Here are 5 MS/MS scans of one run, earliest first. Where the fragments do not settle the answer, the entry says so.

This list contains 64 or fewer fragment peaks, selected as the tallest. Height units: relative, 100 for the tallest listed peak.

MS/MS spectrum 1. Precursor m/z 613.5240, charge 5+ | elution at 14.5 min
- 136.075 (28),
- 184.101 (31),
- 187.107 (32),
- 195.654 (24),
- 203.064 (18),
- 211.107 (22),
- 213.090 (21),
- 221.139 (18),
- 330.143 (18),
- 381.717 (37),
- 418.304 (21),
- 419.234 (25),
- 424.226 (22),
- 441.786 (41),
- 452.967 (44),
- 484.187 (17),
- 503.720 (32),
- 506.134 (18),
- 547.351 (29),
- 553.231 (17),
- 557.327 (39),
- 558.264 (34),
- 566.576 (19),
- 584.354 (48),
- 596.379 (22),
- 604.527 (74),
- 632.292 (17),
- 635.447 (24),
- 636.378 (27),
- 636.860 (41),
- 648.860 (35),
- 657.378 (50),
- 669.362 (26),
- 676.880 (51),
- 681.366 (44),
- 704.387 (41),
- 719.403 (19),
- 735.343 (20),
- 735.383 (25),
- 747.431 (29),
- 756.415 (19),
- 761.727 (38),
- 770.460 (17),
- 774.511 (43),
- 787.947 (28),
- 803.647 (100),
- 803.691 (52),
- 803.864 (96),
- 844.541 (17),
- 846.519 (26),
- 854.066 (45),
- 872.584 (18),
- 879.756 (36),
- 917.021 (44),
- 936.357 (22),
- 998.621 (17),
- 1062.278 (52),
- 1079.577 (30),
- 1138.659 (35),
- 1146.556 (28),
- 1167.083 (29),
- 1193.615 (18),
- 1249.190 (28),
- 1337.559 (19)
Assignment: none found

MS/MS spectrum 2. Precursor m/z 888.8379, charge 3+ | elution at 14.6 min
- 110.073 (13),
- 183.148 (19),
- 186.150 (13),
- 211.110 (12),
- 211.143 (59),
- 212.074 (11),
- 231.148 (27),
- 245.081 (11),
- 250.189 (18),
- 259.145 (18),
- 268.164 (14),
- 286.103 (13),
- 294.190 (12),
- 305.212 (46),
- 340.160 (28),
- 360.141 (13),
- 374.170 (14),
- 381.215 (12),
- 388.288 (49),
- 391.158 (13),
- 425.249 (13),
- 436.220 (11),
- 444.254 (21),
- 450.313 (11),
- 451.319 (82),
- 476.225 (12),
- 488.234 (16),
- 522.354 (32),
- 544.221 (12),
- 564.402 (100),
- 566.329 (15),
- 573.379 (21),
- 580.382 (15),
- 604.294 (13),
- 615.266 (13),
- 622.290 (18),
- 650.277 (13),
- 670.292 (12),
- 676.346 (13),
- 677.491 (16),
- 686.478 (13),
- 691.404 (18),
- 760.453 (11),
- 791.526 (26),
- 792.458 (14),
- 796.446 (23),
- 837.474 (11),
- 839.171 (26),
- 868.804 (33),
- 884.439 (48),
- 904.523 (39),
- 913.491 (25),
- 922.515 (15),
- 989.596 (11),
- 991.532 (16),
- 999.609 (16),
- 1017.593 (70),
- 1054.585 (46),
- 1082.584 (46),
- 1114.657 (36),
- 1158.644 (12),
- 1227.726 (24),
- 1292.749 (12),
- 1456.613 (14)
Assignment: [TMTpro]-ILNN[Deamidated]SGLPITSAIDLEDAAK[TMTpro]
Assignment confidence: less likely
Alternatives: [TMTpro]-ILN[Deamidated]NSGLPITSAIDLEDAAK[TMTpro] [less likely]
What each peak is (best match):
- 110.073 (13) ?,
- 183.148 (19) ?,
- 186.150 (13) ?,
- 211.110 (12) ?,
- 211.143 (59) ?,
- 212.074 (11) ?,
- 231.148 (27) ?,
- 245.081 (11) ?,
- 250.189 (18) ?,
- 259.145 (18) ?,
- 268.164 (14) internal-GLP,
- 286.103 (13) ?,
- 294.190 (12) ?,
- 305.212 (46) whole tag,
- 340.160 (28) ?,
- 360.141 (13) ?,
- 374.170 (14) ?,
- 381.215 (12) ?,
- 388.288 (49) ?,
- 391.158 (13) ?,
- 425.249 (13) ?,
- 436.220 (11) ?,
- 444.254 (21) ?,
- 450.313 (11) ?,
- 451.319 (82) y1,
- 476.225 (12) ?,
- 488.234 (16) ?,
- 522.354 (32) y2,
- 544.221 (12) ?,
- 564.402 (100) ?,
- 566.329 (15) ?,
- 573.379 (21) ?,
- 580.382 (15) ?,
- 604.294 (13) ?,
- 615.266 (13) ?,
- 622.290 (18) ?,
- 650.277 (13) ?,
- 670.292 (12) ?,
- 676.346 (13) ?,
- 677.491 (16) ?,
- 686.478 (13) ?,
- 691.404 (18) y4-17,
- 760.453 (11) b4,
- 791.526 (26) ?,
- 792.458 (14) ?,
- 796.446 (23) ?,
- 837.474 (11) y5,
- 839.171 (26) ?,
- 868.804 (33) ?,
- 884.439 (48) ?,
- 904.523 (39) b6,
- 913.491 (25) ?,
- 922.515 (15) ?,
- 989.596 (11) a7,
- 991.532 (16) ?,
- 999.609 (16) ?,
- 1017.593 (70) b7,
- 1054.585 (46) ?,
- 1082.584 (46) ?,
- 1114.657 (36) b8,
- 1158.644 (12) ?,
- 1227.726 (24) b9,
- 1292.749 (12) ?,
- 1456.613 (14) ?

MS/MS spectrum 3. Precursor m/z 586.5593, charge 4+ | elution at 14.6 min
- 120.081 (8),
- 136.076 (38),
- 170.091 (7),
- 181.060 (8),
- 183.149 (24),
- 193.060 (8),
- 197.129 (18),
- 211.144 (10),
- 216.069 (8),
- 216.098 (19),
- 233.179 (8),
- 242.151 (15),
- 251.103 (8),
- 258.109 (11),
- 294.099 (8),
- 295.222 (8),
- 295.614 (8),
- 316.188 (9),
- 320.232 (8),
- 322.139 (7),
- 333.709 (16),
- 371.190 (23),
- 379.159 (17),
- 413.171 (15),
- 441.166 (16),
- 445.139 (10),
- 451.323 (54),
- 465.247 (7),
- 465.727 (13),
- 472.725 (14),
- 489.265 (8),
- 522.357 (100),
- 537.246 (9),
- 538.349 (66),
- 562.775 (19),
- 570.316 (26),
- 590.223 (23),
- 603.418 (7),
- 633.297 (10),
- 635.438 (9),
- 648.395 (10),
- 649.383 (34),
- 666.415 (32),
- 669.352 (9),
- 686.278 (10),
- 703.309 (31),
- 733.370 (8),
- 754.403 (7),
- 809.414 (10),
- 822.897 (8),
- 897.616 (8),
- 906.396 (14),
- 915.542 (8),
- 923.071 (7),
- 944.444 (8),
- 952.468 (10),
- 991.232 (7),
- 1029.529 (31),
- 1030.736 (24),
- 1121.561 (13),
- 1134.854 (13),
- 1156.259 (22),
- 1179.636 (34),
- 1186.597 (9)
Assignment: NM[Oxidation]AEQIIQEIYSQIQSK[TMTpro]
Assignment confidence: highly likely
Alternatives: none
Precursor error: -1.3 ppm
Explained intensity: 38%
Protein's organism: Homo sapiens
Residues the ladder does not order: N1-Q5, I7-Q8, E9-I10, Y11-I14
What each peak is:
- 120.081 (8) ?,
- 136.076 (38) imm(Y),
- 170.091 (7) ?,
- 181.060 (8) ?,
- 183.149 (24) ?,
- 193.060 (8) ?,
- 197.129 (18) ?,
- 211.144 (10) ?,
- 216.069 (8) ?,
- 216.098 (19) ?,
- 233.179 (8) ?,
- 242.151 (15) ?,
- 251.103 (8) ?,
- 258.109 (11) ?,
- 294.099 (8) ?,
- 295.222 (8) ?,
- 295.614 (8) ?,
- 316.188 (9) ?,
- 320.232 (8) ?,
- 322.139 (7) ?,
- 333.709 (16) y3^2,
- 371.190 (23) internal-EQI,
- 379.159 (17) internal-YSQ,
- 413.171 (15) ?,
- 441.166 (16) ?,
- 445.139 (10) b4-17,
- 451.323 (54) y1,
- 465.247 (7) ?,
- 465.727 (13) ?,
- 472.725 (14) ?,
- 489.265 (8) ?,
- 522.357 (100) ?,
- 537.246 (9) ?,
- 538.349 (66) y2,
- 562.775 (19) ?,
- 570.316 (26) y7-18^2,
- 590.223 (23) b5,
- 603.418 (7) ?,
- 633.297 (10) ?,
- 635.438 (9) ?,
- 648.395 (10) y3-18,
- 649.383 (34) y3-17,
- 666.415 (32) y3,
- 669.352 (9) ?,
- 686.278 (10) b6-17,
- 703.309 (31) b6,
- 733.370 (8) ?,
- 754.403 (7) ?,
- 809.414 (10) ?,
- 822.897 (8) ?,
- 897.616 (8) ?,
- 906.396 (14) ?,
- 915.542 (8) ?,
- 923.071 (7) ?,
- 944.444 (8) b8,
- 952.468 (10) ?,
- 991.232 (7) ?,
- 1029.529 (31) ?,
- 1030.736 (24) ?,
- 1121.561 (13) ?,
- 1134.854 (13) ?,
- 1156.259 (22) ?,
- 1179.636 (34) ?,
- 1186.597 (9) b10

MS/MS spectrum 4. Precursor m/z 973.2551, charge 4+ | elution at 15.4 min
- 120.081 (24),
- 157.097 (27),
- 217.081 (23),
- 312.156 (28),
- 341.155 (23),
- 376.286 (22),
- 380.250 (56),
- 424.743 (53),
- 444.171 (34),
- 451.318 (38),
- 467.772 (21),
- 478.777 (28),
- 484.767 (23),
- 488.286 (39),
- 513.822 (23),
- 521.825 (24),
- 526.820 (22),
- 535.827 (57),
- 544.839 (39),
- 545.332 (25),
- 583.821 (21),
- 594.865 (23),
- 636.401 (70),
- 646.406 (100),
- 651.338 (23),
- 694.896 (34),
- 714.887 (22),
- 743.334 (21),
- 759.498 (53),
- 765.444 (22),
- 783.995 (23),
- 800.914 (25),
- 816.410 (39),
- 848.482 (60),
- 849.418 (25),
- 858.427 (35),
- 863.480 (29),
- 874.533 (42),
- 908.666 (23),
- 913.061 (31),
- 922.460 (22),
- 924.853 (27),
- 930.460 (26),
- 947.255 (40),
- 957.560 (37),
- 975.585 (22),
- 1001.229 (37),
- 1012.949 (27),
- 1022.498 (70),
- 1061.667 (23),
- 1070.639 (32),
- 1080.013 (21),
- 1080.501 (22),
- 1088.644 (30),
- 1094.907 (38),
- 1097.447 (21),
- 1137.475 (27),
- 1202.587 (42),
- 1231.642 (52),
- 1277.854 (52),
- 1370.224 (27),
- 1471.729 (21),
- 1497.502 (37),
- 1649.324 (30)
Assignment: [TMTpro]-VLELDTLVDNLSIDPSSGDIWVGC[Carbamidomethyl]HPN[Deamidated]GQK[TMTpro] isolated at M+2
Assignment confidence: highly likely
Alternatives: none
Explained intensity: 41%
Protein's organism: Homo sapiens
Residues the ladder does not order: V1-E3, V8-I13, P15-S16, S17-G18, I20-W21, G23-H25, P26-N27, G28-Q29
What each peak is:
- 120.081 (24) ?,
- 157.097 (27) ?,
- 217.081 (23) ?,
- 312.156 (28) ?,
- 341.155 (23) ?,
- 376.286 (22) a1,
- 380.250 (56) ?,
- 424.743 (53) y5^2,
- 444.171 (34) internal-PSSGD,
- 451.318 (38) y1,
- 467.772 (21) ?,
- 478.777 (28) ?,
- 484.767 (23) y6-17^2,
- 488.286 (39) ?,
- 513.822 (23) ?,
- 521.825 (24) ?,
- 526.820 (22) ?,
- 535.827 (57) ?,
- 544.839 (39) ?,
- 545.332 (25) ?,
- 583.821 (21) ?,
- 594.865 (23) ?,
- 636.401 (70) y3,
- 646.406 (100) b3,
- 651.338 (23) y9^2,
- 694.896 (34) ?,
- 714.887 (22) ?,
- 743.334 (21) ?,
- 759.498 (53) b4,
- 765.444 (22) ?,
- 783.995 (23) ?,
- 800.914 (25) y11^2,
- 816.410 (39) ?,
- 848.482 (60) y5,
- 849.418 (25) y12-18^2,
- 858.427 (35) y12^2,
- 863.480 (29) ?,
- 874.533 (42) b5,
- 908.666 (23) ?,
- 913.061 (31) ?,
- 922.460 (22) ?,
- 924.853 (27) ?,
- 930.460 (26) y14^2,
- 947.255 (40) ?,
- 957.560 (37) b6-18,
- 975.585 (22) b6,
- 1001.229 (37) ?,
- 1012.949 (27) ?,
- 1022.498 (70) y16^2,
- 1061.667 (23) ?,
- 1070.639 (32) b7-18,
- 1080.013 (21) y17^2,
- 1080.501 (22) ?,
- 1088.644 (30) b7,
- 1094.907 (38) ?,
- 1097.447 (21) ?,
- 1137.475 (27) ?,
- 1202.587 (42) y8,
- 1231.642 (52) ?,
- 1277.854 (52) ?,
- 1370.224 (27) ?,
- 1471.729 (21) ?,
- 1497.502 (37) ?,
- 1649.324 (30) ?

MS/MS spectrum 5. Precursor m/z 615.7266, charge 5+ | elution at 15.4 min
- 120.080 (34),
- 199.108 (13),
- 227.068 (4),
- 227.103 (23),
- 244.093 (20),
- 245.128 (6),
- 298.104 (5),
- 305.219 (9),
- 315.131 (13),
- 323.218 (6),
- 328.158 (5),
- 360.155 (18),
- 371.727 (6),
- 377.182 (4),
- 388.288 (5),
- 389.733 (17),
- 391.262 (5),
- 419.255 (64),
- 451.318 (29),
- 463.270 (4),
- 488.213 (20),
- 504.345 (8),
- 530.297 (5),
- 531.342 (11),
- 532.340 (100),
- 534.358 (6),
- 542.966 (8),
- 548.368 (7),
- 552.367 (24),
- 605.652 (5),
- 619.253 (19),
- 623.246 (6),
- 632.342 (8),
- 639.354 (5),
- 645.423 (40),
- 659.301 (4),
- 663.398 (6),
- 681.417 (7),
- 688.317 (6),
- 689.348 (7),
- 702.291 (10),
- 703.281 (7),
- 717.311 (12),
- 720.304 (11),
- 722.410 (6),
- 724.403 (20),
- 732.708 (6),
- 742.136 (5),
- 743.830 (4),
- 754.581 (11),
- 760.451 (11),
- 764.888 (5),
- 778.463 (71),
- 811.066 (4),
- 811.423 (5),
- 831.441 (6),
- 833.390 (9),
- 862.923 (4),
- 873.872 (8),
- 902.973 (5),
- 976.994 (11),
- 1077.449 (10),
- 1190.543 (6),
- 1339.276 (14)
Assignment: [TMTpro]-NLIPFDQMTIEDLNEAFPETK[TMTpro] isolated at M+1
Assignment confidence: highly likely
Alternatives: none
Explained intensity: 67%
Protein's organism: Homo sapiens
Residues the ladder does not order: P4-A16
What each peak is:
- 120.080 (34) imm(F),
- 199.108 (13) internal-PE-28,
- 227.068 (4) ?,
- 227.103 (23) internal-PE,
- 244.093 (20) internal-DQ,
- 245.128 (6) internal-PF,
- 298.104 (5) ?,
- 305.219 (9) ?,
- 315.131 (13) internal-NEA,
- 323.218 (6) ?,
- 328.158 (5) ?,
- 360.155 (18) internal-PFD,
- 371.727 (6) ?,
- 377.182 (4) ?,
- 388.288 (5) ?,
- 389.733 (17) y4^2,
- 391.262 (5) a1,
- 419.255 (64) b1,
- 451.318 (29) y1,
- 463.270 (4) y5^2,
- 488.213 (20) internal-PFDQ,
- 504.345 (8) a2,
- 530.297 (5) ?,
- 531.342 (11) ?,
- 532.340 (100) b2,
- 534.358 (6) y2-18,
- 542.966 (8) ?,
- 548.368 (7) ?,
- 552.367 (24) y2,
- 605.652 (5) ?,
- 619.253 (19) internal-PFDQM,
- 623.246 (6) ?,
- 632.342 (8) ?,
- 639.354 (5) ?,
- 645.423 (40) b3,
- 659.301 (4) ?,
- 663.398 (6) y3-18,
- 681.417 (7) y3,
- 688.317 (6) ?,
- 689.348 (7) ?,
- 702.291 (10) ?,
- 703.281 (7) ?,
- 717.311 (12) ?,
- 720.304 (11) internal-PFDQMT,
- 722.410 (6) ?,
- 724.403 (20) ?,
- 732.708 (6) ?,
- 742.136 (5) ?,
- 743.830 (4) ?,
- 754.581 (11) ?,
- 760.451 (11) y4-18,
- 764.888 (5) ?,
- 778.463 (71) y4,
- 811.066 (4) ?,
- 811.423 (5) ?,
- 831.441 (6) ?,
- 833.390 (9) ?,
- 862.923 (4) ?,
- 873.872 (8) ?,
- 902.973 (5) ?,
- 976.994 (11) ?,
- 1077.449 (10) ?,
- 1190.543 (6) ?,
- 1339.276 (14) ?

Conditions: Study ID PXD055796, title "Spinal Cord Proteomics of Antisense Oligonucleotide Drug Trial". The sample derives from Homo sapiens. Sample details: run type: fraction series; material: spinal cord tissue; extract: high-pH reversed-phase peptide fraction; fraction: 87. Enzyme: trypsin. Instrument used: Orbitrap Astral. Fragmentation used: HCD.